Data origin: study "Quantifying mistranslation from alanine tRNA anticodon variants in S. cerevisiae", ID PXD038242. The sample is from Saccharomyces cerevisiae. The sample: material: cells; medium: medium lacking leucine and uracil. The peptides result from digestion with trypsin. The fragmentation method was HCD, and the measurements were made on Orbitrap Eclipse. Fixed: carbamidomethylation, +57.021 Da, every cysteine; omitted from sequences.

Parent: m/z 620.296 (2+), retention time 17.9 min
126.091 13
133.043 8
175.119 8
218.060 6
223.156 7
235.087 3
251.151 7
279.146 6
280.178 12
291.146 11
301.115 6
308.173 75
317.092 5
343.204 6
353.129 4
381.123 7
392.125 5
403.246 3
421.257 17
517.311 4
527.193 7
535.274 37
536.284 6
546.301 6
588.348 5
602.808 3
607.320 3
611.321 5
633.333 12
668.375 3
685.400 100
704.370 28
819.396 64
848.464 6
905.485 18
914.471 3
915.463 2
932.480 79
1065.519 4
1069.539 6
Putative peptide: SSCGYPAAK(+42.01)TR - secure
Theoretical neutral mass: 1238.5714 Da; Explained intensity: 31%; Cleavages seen: 7 of 10; Species: Saccharomyces cerevisiae; Peptide ends: one end was not made by the enzyme
Peak assignments:
126.091 → Imm-K(ac)-NH3
133.043 → Imm-C(cam)
175.119 → y1
317.092 → b3-H2O
343.204 → y6^2+
381.123 → CGY internal
392.125 → b4
517.311 → y4
588.348 → y5
668.375 → y6-NH3
685.400 → y6
848.464 → y7
905.485 → y8
1065.519 → y9